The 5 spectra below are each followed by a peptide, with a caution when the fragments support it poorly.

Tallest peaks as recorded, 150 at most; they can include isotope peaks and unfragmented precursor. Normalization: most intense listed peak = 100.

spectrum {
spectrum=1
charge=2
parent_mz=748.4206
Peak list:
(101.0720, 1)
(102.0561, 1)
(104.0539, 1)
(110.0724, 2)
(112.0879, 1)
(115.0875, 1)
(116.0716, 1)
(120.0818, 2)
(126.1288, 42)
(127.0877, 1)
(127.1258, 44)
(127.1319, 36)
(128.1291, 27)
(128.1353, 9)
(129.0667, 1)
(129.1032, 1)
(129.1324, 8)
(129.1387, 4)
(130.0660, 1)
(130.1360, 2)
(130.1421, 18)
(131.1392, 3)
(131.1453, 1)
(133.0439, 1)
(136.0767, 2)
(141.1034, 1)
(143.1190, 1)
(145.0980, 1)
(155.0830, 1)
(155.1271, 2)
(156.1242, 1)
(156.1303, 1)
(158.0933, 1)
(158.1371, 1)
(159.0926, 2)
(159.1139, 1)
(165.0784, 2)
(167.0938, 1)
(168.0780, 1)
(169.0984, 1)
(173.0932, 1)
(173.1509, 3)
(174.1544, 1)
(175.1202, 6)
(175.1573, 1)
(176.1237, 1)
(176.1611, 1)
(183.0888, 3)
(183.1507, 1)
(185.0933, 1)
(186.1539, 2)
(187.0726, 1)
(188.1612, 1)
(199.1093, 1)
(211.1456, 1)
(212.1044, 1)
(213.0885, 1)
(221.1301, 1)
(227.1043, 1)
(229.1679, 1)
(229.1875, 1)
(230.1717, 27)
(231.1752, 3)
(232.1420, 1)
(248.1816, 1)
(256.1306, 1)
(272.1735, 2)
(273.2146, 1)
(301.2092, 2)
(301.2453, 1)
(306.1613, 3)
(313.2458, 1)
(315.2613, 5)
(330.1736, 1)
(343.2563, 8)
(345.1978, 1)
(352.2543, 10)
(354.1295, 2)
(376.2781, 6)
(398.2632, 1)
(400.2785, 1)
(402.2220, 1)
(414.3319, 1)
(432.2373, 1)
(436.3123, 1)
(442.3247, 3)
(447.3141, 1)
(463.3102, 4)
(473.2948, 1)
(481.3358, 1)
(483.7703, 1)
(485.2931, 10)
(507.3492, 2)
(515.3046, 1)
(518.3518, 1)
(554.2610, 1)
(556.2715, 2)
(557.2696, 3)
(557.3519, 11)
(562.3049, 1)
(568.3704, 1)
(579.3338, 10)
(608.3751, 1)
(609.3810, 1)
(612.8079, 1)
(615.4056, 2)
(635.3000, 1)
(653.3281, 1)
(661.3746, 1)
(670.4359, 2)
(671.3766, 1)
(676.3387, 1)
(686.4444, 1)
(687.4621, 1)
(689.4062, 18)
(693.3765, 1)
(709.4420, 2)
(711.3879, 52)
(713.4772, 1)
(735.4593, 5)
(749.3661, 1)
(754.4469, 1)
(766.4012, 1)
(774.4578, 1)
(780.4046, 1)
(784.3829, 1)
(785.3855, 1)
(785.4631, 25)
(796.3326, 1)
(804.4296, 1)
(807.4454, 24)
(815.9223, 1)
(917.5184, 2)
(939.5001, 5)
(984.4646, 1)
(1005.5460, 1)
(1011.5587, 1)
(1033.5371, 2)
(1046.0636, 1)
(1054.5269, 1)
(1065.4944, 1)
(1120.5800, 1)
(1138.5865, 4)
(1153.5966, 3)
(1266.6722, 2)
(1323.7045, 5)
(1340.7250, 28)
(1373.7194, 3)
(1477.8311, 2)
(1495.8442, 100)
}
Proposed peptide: [+229.1629]-IVDIDPESK[+229.1629] and a sodium ion in place of a proton (+21.982 Da), position not fixed by the fragments (confidence 0.90)
From protein: DUF5666 domain-containing protein (H16_A0496, Q0KEC5)
Position in protein: 44-52
Explained peaks: reporter = 126.1288; reporter = 127.1258; reporter = 127.1319; reporter = 128.1291; reporter = 128.1353; reporter = 129.1324; reporter = 129.1387; reporter = 130.1360; reporter = 130.1421; reporter = 131.1392; reporter = 131.1453; tag ion = 230.1717; tag ion 13C = 231.1752; a1 = 315.2613; b1 = 343.2563; y1 = 376.2781; a2 = 414.3319; b2 = 442.3247; y2 = 463.3102; b3 = 557.3519; b4 = 670.4359; y4-H2O = 693.3765; y4 = 711.3879; b5 = 785.4631; y6 = 939.5001; a7 = 1005.5460; b7 = 1033.5371; y7 = 1054.5269; b8 = 1120.5800; y8 = 1153.5966; precursor = 1495.8442

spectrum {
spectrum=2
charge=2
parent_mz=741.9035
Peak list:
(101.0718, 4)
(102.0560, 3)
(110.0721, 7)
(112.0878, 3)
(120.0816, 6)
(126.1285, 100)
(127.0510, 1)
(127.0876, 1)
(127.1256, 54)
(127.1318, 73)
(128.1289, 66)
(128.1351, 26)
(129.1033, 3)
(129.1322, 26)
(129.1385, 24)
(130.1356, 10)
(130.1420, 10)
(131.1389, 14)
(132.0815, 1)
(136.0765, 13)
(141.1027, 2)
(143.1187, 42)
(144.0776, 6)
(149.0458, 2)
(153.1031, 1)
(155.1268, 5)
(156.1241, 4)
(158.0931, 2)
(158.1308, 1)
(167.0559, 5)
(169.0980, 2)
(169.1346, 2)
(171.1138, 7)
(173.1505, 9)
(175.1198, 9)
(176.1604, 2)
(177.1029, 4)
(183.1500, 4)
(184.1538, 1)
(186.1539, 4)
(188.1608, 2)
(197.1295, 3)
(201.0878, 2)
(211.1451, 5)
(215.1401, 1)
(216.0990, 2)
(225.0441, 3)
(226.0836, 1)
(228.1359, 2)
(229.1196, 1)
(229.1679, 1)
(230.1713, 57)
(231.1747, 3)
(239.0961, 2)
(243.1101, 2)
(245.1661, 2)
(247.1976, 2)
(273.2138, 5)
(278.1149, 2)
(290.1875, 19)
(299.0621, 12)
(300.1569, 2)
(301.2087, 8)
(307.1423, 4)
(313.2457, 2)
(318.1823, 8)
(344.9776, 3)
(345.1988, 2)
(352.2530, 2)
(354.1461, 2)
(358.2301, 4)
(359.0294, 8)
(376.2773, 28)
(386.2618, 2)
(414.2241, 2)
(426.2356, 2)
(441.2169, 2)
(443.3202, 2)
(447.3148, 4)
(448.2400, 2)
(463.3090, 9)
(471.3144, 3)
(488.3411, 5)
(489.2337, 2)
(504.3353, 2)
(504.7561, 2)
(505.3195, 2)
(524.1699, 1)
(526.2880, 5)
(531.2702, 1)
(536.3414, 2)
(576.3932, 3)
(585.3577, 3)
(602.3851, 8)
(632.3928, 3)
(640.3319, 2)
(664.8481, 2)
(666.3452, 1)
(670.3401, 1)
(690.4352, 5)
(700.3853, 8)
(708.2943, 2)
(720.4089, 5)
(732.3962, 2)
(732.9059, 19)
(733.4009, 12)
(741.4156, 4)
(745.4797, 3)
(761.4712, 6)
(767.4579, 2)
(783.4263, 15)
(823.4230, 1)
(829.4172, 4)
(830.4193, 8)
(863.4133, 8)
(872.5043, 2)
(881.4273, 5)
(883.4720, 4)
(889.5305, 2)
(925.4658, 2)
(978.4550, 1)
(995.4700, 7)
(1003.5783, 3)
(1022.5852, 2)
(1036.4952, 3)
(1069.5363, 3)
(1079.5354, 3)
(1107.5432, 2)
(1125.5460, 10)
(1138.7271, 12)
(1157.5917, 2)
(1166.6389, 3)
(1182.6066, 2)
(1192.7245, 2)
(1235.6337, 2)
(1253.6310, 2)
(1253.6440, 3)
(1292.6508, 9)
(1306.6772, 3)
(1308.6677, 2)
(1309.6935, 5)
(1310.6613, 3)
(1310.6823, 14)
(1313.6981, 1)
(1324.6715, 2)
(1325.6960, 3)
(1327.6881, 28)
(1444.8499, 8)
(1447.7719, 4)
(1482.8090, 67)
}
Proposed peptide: [+229.1629]-AGLNDLGQAK[+229.1629] plus a calcium ion in place of two protons (+37.947 Da), site not determined (confidence 0.40)
Explained peaks: immonium Q = 101.0718; reporter = 126.1285; reporter = 127.1256; reporter = 127.1318; reporter = 128.1289; reporter = 128.1351; reporter = 129.1322; reporter = 129.1385; reporter = 130.1356; reporter = 130.1420; reporter = 131.1389; tag ion = 230.1713; tag ion 13C = 231.1747; a1 = 273.2138; b1 = 301.2087; b2 = 358.2301; y1 = 376.2773; y6-NH3^2 = 441.2169; a3 = 443.3202; y2 = 447.3148; b3 = 471.3144; b4 = 585.3577; y4 = 632.3928; precursor-H2O^2 = 732.9059; precursor-H2O^2 13C = 733.4009; y5 = 745.4797; y6-NH3 = 881.4273; y7-NH3 = 995.4700; b8 = 1036.4952; a9 = 1079.5354; b9 = 1107.5432; y9 = 1182.6066; precursor = 1482.8090

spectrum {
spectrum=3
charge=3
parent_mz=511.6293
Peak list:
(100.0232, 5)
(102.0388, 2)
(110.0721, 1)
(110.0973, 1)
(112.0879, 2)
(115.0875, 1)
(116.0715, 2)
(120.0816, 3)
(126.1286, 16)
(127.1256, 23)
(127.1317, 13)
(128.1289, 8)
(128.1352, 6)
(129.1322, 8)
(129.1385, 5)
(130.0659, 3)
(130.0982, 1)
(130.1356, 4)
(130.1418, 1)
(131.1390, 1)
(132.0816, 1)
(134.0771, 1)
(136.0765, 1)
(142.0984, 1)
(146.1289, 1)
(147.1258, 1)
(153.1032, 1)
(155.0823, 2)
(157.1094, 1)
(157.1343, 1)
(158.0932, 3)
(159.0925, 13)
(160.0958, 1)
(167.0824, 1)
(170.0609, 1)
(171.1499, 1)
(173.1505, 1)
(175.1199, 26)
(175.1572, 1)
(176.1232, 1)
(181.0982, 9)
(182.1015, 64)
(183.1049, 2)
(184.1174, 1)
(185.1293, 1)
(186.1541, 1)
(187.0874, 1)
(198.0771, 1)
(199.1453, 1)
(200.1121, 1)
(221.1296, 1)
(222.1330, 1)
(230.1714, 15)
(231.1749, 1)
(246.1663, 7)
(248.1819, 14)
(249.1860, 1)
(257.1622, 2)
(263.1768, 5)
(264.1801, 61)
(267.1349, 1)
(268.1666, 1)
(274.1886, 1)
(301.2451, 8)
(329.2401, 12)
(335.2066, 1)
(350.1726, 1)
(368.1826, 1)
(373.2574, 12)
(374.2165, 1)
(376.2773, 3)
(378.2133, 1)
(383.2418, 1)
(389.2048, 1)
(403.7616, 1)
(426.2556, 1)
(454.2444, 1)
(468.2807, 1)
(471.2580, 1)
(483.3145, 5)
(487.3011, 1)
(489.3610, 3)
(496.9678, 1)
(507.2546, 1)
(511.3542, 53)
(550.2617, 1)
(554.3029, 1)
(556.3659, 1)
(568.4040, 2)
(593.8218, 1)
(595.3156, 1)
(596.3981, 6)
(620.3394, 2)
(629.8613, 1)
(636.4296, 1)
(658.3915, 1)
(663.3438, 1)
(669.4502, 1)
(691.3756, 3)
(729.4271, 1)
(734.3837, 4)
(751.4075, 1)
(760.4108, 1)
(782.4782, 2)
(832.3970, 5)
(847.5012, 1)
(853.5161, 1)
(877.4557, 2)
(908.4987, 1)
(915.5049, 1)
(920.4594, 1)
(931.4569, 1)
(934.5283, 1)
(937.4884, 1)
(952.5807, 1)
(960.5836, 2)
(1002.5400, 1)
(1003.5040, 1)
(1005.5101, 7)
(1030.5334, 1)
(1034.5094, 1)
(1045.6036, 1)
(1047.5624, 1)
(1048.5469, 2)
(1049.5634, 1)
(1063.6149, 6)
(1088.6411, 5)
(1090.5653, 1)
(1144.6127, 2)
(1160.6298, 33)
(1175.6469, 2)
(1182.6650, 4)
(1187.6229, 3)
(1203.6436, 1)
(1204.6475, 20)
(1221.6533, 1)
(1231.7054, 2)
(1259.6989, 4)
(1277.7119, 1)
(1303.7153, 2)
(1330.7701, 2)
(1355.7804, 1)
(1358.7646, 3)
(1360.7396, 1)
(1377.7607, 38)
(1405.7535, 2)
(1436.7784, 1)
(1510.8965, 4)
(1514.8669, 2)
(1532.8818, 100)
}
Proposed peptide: [+229.1629]-VPGLWAIGDVVR with a sodium ion in place of a proton (+21.982 Da) (unlocalised) (confidence 0.90)
From protein: Dihydrolipoyl dehydrogenase (odhL, P52992)
Position in protein: 313-324
Explained peaks: immonium R-NH3 = 112.0879; reporter = 126.1286; reporter = 127.1256; reporter = 127.1317; reporter = 128.1289; reporter = 128.1352; reporter = 129.1322; reporter = 129.1385; reporter = 130.1356; reporter = 130.1418; reporter = 131.1390; y1-H2O = 157.1094; y1-NH3 = 158.0932; immonium W = 159.0925; immonium W 13C = 160.0958; y1 = 175.1199; y1 13C = 176.1232; tag ion = 230.1714; tag ion 13C = 231.1749; y2-NH3 = 257.1622; int PGL = 268.1666; y2 = 274.1886; a1 = 301.2451; b1 = 329.2401; y3 = 373.2574; int PGLW = 454.2444; b3 = 483.3145; y5-NH3 = 550.2617; y10^2 = 554.3029; a4 = 568.4040; y11-H2O^2 = 593.8218; b4 = 596.3981; y6-NH3 = 663.3438; y7-NH3 = 734.3837; y7 = 751.4075; b5 = 782.4782; b6 = 853.5161; y8-NH3 = 920.4594; y8 = 937.4884; y10-NH3 = 1090.5653; b9 = 1160.6298; y11-NH3 = 1187.6229; y11 = 1204.6475; a10 = 1231.7054; b10 = 1259.6989; a11 = 1330.7701; b11 = 1358.7646; precursor = 1532.8818

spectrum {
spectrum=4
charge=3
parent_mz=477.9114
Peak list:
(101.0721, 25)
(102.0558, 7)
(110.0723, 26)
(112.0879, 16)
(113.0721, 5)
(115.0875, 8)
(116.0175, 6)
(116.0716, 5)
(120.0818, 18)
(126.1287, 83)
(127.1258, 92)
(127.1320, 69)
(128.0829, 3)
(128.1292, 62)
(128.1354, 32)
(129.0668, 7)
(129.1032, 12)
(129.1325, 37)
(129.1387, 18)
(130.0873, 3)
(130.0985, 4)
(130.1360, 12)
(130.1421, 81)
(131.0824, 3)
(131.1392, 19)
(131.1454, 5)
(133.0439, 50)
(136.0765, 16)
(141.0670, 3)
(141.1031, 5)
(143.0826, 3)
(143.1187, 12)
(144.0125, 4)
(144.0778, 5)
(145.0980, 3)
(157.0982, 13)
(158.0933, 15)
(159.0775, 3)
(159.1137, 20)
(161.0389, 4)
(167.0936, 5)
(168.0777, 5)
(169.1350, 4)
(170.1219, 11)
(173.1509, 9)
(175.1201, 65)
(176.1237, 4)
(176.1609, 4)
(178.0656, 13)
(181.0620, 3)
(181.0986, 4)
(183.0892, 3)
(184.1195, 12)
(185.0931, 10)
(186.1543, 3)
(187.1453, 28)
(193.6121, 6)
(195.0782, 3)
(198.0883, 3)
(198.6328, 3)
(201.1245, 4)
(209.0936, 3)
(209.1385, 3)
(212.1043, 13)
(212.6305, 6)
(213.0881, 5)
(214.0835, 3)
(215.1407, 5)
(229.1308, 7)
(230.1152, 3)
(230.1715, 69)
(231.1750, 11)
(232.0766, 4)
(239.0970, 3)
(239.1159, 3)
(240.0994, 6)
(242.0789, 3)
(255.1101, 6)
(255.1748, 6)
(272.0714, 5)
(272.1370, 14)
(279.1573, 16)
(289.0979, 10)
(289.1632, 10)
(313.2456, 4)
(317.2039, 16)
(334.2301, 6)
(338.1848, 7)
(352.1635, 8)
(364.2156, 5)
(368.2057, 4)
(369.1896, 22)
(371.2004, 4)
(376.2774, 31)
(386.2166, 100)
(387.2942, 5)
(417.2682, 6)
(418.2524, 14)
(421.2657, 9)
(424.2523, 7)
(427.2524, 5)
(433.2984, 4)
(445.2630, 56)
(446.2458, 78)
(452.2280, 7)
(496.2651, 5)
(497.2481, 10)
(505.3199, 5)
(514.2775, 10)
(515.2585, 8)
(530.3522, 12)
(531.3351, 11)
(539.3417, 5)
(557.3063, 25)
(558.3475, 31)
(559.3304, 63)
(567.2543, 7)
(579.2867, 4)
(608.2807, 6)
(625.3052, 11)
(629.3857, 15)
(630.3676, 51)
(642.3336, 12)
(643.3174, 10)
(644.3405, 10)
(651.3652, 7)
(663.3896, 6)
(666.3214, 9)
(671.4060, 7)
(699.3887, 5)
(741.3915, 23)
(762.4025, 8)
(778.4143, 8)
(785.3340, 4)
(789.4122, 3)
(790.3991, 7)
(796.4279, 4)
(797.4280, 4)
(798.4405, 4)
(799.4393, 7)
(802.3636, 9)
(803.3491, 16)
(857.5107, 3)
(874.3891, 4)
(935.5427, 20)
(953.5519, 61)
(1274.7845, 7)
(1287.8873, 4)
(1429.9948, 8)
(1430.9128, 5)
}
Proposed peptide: [+229.1629]-SQ[+0.9840]IAC[+57.0215]QQPNR (confidence 0.70); [+229.1629]-SQIAC[+57.0215]Q[+0.9840]QPNR (confidence 0.10)
The fragments leave the site open.
Explained peaks under the best match: immonium Q = 101.0721; immonium R-NH3 = 112.0879; reporter = 126.1287; reporter = 127.1258; reporter = 127.1320; reporter = 128.1292; reporter = 128.1354; reporter = 129.1325; reporter = 129.1387; reporter = 130.1360; reporter = 130.1421; reporter = 131.1392; reporter = 131.1454; immonium C(cam) = 133.0439; y1-NH3 = 158.0933; y1 = 175.1201; y1 13C = 176.1237; y3^2 = 193.6121; tag ion = 230.1715; tag ion 13C = 231.1750; y2-NH3 = 272.1370; y2 = 289.1632; b1 = 317.2039; y3-H2O = 368.2057; y3-NH3 = 369.1896; y3 = 386.2166; a2 = 418.2524; b2 = 446.2458; y4-H2O = 496.2651; y4-NH3 = 497.2481; y4 = 514.2775; a3 = 531.3351; b3 = 559.3304; y5-NH3 = 625.3052; b4 = 630.3676; y5 = 642.3336; a5 = 762.4025; y6-NH3 = 785.3340; b5 = 790.3991; y6 = 802.3636

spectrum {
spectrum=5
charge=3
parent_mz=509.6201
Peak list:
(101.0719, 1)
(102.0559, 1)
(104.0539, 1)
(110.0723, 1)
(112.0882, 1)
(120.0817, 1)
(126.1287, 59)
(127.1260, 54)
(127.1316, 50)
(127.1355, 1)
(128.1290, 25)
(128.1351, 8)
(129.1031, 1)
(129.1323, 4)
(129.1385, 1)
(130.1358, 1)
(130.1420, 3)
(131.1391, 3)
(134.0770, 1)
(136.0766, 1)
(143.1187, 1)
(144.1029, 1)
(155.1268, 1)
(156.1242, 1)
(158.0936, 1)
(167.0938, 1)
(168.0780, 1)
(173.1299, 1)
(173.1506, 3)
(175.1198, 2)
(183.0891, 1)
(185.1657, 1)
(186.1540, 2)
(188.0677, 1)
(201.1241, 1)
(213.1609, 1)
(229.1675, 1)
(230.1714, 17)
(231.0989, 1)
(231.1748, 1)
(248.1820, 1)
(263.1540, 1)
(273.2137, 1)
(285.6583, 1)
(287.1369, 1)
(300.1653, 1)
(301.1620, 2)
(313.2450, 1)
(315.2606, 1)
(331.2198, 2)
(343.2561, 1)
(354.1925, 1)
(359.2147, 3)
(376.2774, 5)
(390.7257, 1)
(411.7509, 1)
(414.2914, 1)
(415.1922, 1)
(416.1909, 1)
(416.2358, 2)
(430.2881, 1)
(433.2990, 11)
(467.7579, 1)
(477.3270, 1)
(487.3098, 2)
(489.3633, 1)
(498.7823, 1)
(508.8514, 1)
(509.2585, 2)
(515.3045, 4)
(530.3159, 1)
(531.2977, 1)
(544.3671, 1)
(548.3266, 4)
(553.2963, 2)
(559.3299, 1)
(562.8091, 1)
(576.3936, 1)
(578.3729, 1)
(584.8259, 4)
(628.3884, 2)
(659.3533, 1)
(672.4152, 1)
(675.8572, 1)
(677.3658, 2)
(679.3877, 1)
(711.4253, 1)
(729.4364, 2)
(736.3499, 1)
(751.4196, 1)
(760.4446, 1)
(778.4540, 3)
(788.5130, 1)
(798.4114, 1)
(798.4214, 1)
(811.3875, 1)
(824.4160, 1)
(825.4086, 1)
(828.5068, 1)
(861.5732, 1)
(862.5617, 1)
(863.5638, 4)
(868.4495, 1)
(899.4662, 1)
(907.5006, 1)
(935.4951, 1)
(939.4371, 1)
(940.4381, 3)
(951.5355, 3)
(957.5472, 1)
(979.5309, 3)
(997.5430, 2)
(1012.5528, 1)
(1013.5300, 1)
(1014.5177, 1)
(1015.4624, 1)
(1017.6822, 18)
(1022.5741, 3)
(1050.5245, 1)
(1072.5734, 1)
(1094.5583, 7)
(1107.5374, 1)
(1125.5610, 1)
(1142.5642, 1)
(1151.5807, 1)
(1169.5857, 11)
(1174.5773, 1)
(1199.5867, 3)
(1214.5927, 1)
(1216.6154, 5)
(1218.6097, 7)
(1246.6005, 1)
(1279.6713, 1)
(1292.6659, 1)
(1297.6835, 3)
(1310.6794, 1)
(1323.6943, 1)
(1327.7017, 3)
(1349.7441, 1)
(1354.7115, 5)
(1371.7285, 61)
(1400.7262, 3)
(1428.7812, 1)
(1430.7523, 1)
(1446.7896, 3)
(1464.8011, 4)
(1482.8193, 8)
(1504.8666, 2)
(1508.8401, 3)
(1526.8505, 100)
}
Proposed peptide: [+229.1629]-EGVITVEDGK[+229.1629] with a sodium ion in place of a proton (+21.982 Da); the site is not settled (confidence 0.40)
Explained peaks: immonium E = 102.0559; reporter = 126.1287; reporter = 127.1260; reporter = 127.1316; reporter = 127.1355; reporter = 128.1290; reporter = 128.1351; reporter = 129.1323; reporter = 129.1385; reporter = 130.1358; reporter = 130.1420; reporter = 131.1391; tag ion = 230.1714; tag ion 13C = 231.1748; a1 = 331.2198; b1 = 359.2147; y1 = 376.2774; b2 = 416.2358; y2 = 433.2990; a3 = 487.3098; b3 = 515.3045; y3-H2O = 530.3159; y3-NH3 = 531.2977; y3 = 548.3266; y9^2 = 584.8259; b4 = 628.3884; b5-H2O = 711.4253; b5 = 729.4364; y5 = 798.4214; b6 = 828.5068; y6 = 899.4662; a7 = 951.5355; b7 = 979.5309; y7 = 1012.5528; b8 = 1094.5583; b9 = 1151.5807; precursor = 1526.8505

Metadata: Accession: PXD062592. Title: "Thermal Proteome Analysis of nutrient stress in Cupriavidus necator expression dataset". Source species: Cupriavidus necator H16. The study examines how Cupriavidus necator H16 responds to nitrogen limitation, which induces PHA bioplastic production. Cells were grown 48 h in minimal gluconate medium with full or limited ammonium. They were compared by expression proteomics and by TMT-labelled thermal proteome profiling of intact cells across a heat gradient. Protein cleavage by trypsin. For these measurements the instrument was Q Exactive. Processing: isotope clusters collapsed and converted to charge 1; other peaks left as measured.